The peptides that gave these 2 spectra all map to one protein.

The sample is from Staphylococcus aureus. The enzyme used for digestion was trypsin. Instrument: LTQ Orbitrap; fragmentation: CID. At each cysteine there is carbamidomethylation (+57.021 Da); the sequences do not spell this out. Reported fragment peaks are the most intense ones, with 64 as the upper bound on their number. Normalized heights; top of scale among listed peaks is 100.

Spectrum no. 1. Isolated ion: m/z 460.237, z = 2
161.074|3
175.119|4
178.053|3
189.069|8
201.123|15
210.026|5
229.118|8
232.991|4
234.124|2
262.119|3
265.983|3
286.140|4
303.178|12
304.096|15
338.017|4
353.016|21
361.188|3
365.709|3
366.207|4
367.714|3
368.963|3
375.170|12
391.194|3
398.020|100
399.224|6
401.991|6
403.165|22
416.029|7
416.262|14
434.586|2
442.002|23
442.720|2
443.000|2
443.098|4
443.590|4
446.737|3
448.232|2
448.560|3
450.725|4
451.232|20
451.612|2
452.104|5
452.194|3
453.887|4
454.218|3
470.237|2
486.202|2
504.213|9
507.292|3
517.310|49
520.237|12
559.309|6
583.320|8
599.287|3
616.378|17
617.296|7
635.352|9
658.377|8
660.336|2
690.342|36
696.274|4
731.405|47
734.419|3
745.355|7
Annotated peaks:
161.074,a2
175.119,y1
189.069,b2
303.178,y2
304.096,b3
366.207,y6++
375.170,a4
403.165,b4
416.262,y3
451.232,prec-H2O++
486.202,b5-H2O
504.213,b5
517.310,y4
599.287,b6-H2O
616.378,y5
617.296,b6
731.405,y6
745.355,b7
Best hit: GMDVTLQR
P(correct): 99%

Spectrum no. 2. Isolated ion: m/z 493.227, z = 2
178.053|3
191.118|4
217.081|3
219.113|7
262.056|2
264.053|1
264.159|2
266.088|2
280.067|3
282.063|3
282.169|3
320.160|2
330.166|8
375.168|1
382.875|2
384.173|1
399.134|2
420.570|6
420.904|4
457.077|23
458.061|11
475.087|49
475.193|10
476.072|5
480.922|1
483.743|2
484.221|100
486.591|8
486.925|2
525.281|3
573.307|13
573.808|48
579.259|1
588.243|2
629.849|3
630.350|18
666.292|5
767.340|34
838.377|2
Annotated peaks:
191.118,a2
219.113,b2
320.160,b3
375.168,y6-H2O++
384.173,y6++
484.221,prec-H2O++
579.259,y4
666.292,y5
767.340,y6
838.377,y7
Best hit: FATSDWMK
P(correct): 98%

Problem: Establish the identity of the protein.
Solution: Peptide chain release factor 3 (prfC, Q99V72).

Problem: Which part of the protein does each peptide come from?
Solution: FATSDWMK (51-58), GMDVTLQR (322-329).

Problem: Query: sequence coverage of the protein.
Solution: They account for 16 of the protein's 520 residues (3%).